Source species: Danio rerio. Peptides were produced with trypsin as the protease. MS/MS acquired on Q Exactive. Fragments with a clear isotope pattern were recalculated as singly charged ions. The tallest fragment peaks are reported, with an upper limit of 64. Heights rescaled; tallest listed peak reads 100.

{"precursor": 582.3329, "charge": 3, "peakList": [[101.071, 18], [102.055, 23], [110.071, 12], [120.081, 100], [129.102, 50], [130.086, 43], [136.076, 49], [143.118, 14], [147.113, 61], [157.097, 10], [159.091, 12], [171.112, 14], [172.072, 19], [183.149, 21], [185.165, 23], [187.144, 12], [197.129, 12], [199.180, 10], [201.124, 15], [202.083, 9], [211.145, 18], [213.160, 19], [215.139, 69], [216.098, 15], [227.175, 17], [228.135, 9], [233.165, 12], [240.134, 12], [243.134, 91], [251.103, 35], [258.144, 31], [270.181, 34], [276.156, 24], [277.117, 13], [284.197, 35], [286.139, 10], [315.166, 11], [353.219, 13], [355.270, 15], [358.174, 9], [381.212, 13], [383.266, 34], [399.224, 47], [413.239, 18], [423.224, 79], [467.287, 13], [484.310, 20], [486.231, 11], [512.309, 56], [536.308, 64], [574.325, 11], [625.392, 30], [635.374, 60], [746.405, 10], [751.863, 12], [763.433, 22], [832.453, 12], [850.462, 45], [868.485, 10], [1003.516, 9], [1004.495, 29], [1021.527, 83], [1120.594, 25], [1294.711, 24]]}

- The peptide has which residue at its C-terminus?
  K, lysine.

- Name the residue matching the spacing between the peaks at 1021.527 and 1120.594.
  The observed gap, 99.067, agrees with the residue mass of valine (V), 99.068.

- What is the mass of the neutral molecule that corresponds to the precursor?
  In daltons, 1743.977, from (m/z − 1.00728) × 3.

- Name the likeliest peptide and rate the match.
  IEVGLLVGNSQVIFEK
Conf.: firm
Could also be: none close

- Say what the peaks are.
  Q immonium (101.071); E immonium (102.055); F immonium (120.081); y1-18 (129.102); y1-17 (130.086); internal GL-28 (143.118); y1 (147.113); internal VG (157.097); internal GL (171.112); internal GN (172.072); internal LV-28 (185.165); internal LL-28 (199.180); internal NS (202.083); internal LV (213.160); a2 (215.139); internal SQ (216.098); internal LL (227.175); internal QV (228.135); b2 (243.134); y2-18 (258.144); internal VGL (270.181); y2 (276.156); internal FE (277.117); internal GLL (284.197); internal EVG (286.139); internal SQV (315.166); internal VGNS (358.174); b4-18 (381.212); internal VGLL (383.266); b4 (399.224); y3 (423.224); a5 (484.310); b5 (512.309); y4 (536.308); b6 (625.392); y5 (635.374); y6-17 (746.405); y6 (763.433); y7-18 (832.453); y7 (850.462); y9-18 (1003.516); y9-17 (1004.495); y9 (1021.527); y10 (1120.594)